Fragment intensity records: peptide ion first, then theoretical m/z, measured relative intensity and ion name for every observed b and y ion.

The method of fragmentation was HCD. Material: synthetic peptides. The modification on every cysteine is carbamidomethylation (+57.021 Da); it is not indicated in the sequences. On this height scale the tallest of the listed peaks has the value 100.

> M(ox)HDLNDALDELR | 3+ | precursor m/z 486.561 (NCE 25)
mz=175.119 intensity=4 label=y1
mz=266.640 intensity=2 label=y4(2+)
mz=285.102 intensity=4 label=b2
mz=288.203 intensity=14 label=y2
mz=314.131 intensity=6 label=b5(2+)
mz=323.182 intensity=9 label=y5(2+)
mz=371.645 intensity=33 label=b6(2+)
mz=400.129 intensity=3 label=b3
mz=407.163 intensity=8 label=b7(2+)
mz=417.246 intensity=19 label=y3
mz=513.213 intensity=8 label=b4
mz=532.273 intensity=100 label=y4
mz=627.255 intensity=10 label=b5
mz=645.357 intensity=74 label=y5
mz=716.394 intensity=9 label=y6
mz=742.282 intensity=47 label=b6
mz=813.320 intensity=43 label=b7
mz=831.421 intensity=4 label=y7

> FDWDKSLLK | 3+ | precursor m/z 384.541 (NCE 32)
mz=147.113 intensity=100 label=y1
mz=260.197 intensity=56 label=y2
mz=263.103 intensity=14 label=b2
mz=294.708 intensity=2 label=y5(2+)
mz=352.221 intensity=7 label=y6(2+)
mz=373.281 intensity=16 label=y3
mz=445.261 intensity=26 label=y7(2+)
mz=460.313 intensity=53 label=y4
mz=502.774 intensity=21 label=y8(2+)
mz=588.408 intensity=35 label=y5
mz=692.304 intensity=2 label=b5
mz=703.435 intensity=87 label=y6
mz=779.336 intensity=5 label=b6

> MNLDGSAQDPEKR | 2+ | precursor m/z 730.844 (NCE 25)
mz=175.119 intensity=28 label=y1
mz=246.091 intensity=68 label=b2
mz=303.214 intensity=40 label=y2
mz=359.175 intensity=17 label=b3
mz=474.202 intensity=25 label=b4
mz=494.246 intensity=24 label=y9(2+)
mz=529.309 intensity=100 label=y4
mz=551.760 intensity=11 label=y10(2+)
mz=608.302 intensity=41 label=y11(2+)
mz=644.336 intensity=24 label=y5
mz=665.323 intensity=24 label=y12(2+)
mz=689.292 intensity=8 label=b7
mz=772.395 intensity=14 label=y6
mz=817.351 intensity=7 label=b8
mz=843.432 intensity=30 label=y7
mz=930.464 intensity=7 label=y8
mz=932.378 intensity=32 label=b9
mz=987.485 intensity=67 label=y9
mz=1102.512 intensity=49 label=y10
mz=1158.473 intensity=10 label=b11
mz=1215.596 intensity=15 label=y11
mz=1286.568 intensity=7 label=b12

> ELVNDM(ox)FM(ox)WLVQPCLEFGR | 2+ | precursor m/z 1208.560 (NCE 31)
mz=175.119 intensity=3 label=y1
mz=232.140 intensity=8 label=y2
mz=243.134 intensity=6 label=b2
mz=342.202 intensity=2 label=b3
mz=379.209 intensity=15 label=y3
mz=508.251 intensity=10 label=y4
mz=621.336 intensity=3 label=y5
mz=718.308 intensity=1 label=b6
mz=781.366 intensity=3 label=y6
mz=865.376 intensity=1 label=b7
mz=878.419 intensity=100 label=y7
mz=1006.477 intensity=46 label=y8
mz=1012.411 intensity=2 label=b8
mz=1105.546 intensity=25 label=y9
mz=1198.491 intensity=3 label=b9
mz=1218.630 intensity=16 label=y10
mz=1311.575 intensity=3 label=b10
mz=1404.709 intensity=9 label=y11
mz=1551.745 intensity=1 label=y12

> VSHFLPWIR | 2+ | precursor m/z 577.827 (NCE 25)
mz=175.119 intensity=5 label=y1
mz=187.108 intensity=2 label=b2
mz=324.167 intensity=21 label=b3
mz=471.235 intensity=14 label=b4
mz=484.777 intensity=100 label=y7(2+)
mz=528.293 intensity=32 label=y8(2+)
mz=571.335 intensity=43 label=y4
mz=584.319 intensity=17 label=b5
mz=684.419 intensity=25 label=y5
mz=831.488 intensity=37 label=y6
mz=968.547 intensity=3 label=y7
mz=980.535 intensity=1 label=b8

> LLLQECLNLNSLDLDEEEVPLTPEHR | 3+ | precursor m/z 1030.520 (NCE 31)
mz=175.119 intensity=4 label=y1
mz=227.175 intensity=26 label=b2
mz=312.178 intensity=8 label=y2
mz=340.259 intensity=4 label=b3
mz=425.233 intensity=9 label=y7(2+)
mz=468.318 intensity=2 label=b4
mz=538.273 intensity=31 label=y4
mz=597.361 intensity=3 label=b5
mz=639.321 intensity=13 label=y5
mz=752.405 intensity=5 label=y6
mz=757.391 intensity=3 label=b6
mz=849.458 intensity=100 label=y7
mz=870.475 intensity=3 label=b7
mz=948.526 intensity=11 label=y8
mz=984.518 intensity=4 label=b8
mz=1077.569 intensity=8 label=y9
mz=1097.602 intensity=4 label=b9
mz=1110.543 intensity=2 label=y19(2+)
mz=1206.611 intensity=5 label=y10
mz=1247.100 intensity=2 label=y21(2+)
mz=1298.677 intensity=2 label=b11
mz=1311.621 intensity=3 label=y22(2+)
mz=1335.654 intensity=5 label=y11
mz=1450.681 intensity=7 label=y12
mz=1563.765 intensity=4 label=y13
mz=1678.792 intensity=2 label=y14

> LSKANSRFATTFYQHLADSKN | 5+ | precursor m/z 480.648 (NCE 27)
mz=133.061 intensity=38 label=y1
mz=201.123 intensity=10 label=b2
mz=261.156 intensity=7 label=y2
mz=325.851 intensity=3 label=b9(3+)
mz=329.218 intensity=2 label=b3
mz=348.188 intensity=40 label=y3
mz=359.177 intensity=7 label=y9(3+)
mz=359.533 intensity=2 label=b10(3+)
mz=379.219 intensity=3 label=b7(2+)
mz=392.701 intensity=22 label=y7(2+)
mz=408.200 intensity=12 label=y10(3+)
mz=441.882 intensity=3 label=y11(3+)
mz=452.754 intensity=2 label=b8(2+)
mz=456.730 intensity=16 label=y8(2+)
mz=463.215 intensity=17 label=y4
mz=488.272 intensity=31 label=b9(2+)
mz=534.252 intensity=38 label=y5
mz=538.262 intensity=100 label=y9(2+)
mz=548.267 intensity=3 label=y14(3+)
mz=584.965 intensity=10 label=b15(3+)
mz=589.320 intensity=46 label=b11(2+)
mz=600.301 intensity=3 label=y15(3+)
mz=611.796 intensity=52 label=y10(2+)
mz=629.311 intensity=6 label=y16(3+)
mz=647.336 intensity=37 label=y6
mz=662.320 intensity=12 label=y11(2+)
mz=662.854 intensity=13 label=b12(2+)
mz=667.326 intensity=12 label=y17(3+)
mz=691.005 intensity=34 label=y18(3+)
mz=712.844 intensity=6 label=y12(2+)
mz=748.362 intensity=4 label=y13(2+)
mz=784.395 intensity=27 label=y7
mz=808.415 intensity=3 label=b14(2+)
mz=912.453 intensity=4 label=y8

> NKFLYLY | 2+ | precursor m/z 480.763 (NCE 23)
mz=182.081 intensity=100 label=y1
mz=243.145 intensity=7 label=b2
mz=295.165 intensity=27 label=y2
mz=333.684 intensity=5 label=b5(2+)
mz=390.226 intensity=7 label=b6(2+)
mz=458.229 intensity=8 label=y3
mz=503.298 intensity=19 label=b4
mz=666.361 intensity=75 label=b5
mz=718.381 intensity=3 label=y5
mz=779.445 intensity=85 label=b6
mz=846.476 intensity=2 label=y6

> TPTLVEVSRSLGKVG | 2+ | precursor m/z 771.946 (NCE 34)
mz=175.108 intensity=18 label=y2
mz=199.108 intensity=65 label=b2
mz=300.155 intensity=44 label=b3
mz=303.203 intensity=11 label=y3
mz=360.224 intensity=9 label=y4
mz=413.239 intensity=58 label=b4
mz=512.308 intensity=25 label=b5
mz=622.372 intensity=7 label=y12(2+)
mz=641.350 intensity=15 label=b6
mz=672.896 intensity=15 label=y13(2+)
mz=684.896 intensity=29 label=b13(2+)
mz=716.441 intensity=11 label=y7
mz=721.422 intensity=24 label=y14(2+)
mz=734.430 intensity=36 label=b14(2+)
mz=803.473 intensity=29 label=y8
mz=902.542 intensity=47 label=y9
mz=1031.584 intensity=98 label=y10
mz=1070.584 intensity=9 label=b10
mz=1130.653 intensity=100 label=y11
mz=1183.668 intensity=16 label=b11
mz=1240.690 intensity=13 label=b12
mz=1243.737 intensity=29 label=y12
mz=1344.785 intensity=29 label=y13

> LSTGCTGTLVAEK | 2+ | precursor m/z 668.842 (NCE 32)
mz=147.113 intensity=38 label=y1
mz=201.123 intensity=39 label=b2
mz=276.155 intensity=25 label=y2
mz=302.171 intensity=1 label=b3
mz=347.193 intensity=85 label=y3
mz=359.193 intensity=4 label=b4
mz=446.261 intensity=41 label=y4
mz=489.750 intensity=19 label=y9(2+)
mz=518.261 intensity=4 label=y10(2+)
mz=519.223 intensity=2 label=b5
mz=559.345 intensity=23 label=y5
mz=568.784 intensity=8 label=y11(2+)
mz=612.300 intensity=4 label=y12(2+)
mz=660.393 intensity=14 label=y6
mz=717.414 intensity=78 label=y7
mz=778.340 intensity=4 label=b8
mz=818.462 intensity=100 label=y8
mz=891.424 intensity=2 label=b9
mz=978.492 intensity=41 label=y9
mz=1035.514 intensity=78 label=y10
mz=1061.530 intensity=1 label=b11
mz=1136.562 intensity=41 label=y11
mz=1223.594 intensity=23 label=y12

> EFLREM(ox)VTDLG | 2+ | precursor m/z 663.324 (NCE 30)
mz=189.123 intensity=50 label=y2
mz=277.118 intensity=16 label=b2
mz=304.150 intensity=2 label=y3
mz=405.198 intensity=7 label=y4
mz=411.694 intensity=8 label=b6(2+)
mz=461.229 intensity=5 label=b7(2+)
mz=504.266 intensity=2 label=y5
mz=511.752 intensity=9 label=b8(2+)
mz=546.303 intensity=10 label=b4
mz=569.266 intensity=16 label=b9(2+)
mz=625.808 intensity=2 label=b10(2+)
mz=675.346 intensity=5 label=b5
mz=822.381 intensity=23 label=b6
mz=921.450 intensity=19 label=b7
mz=936.445 intensity=4 label=y8
mz=1022.498 intensity=20 label=b8
mz=1049.530 intensity=4 label=y9
mz=1137.525 intensity=100 label=b9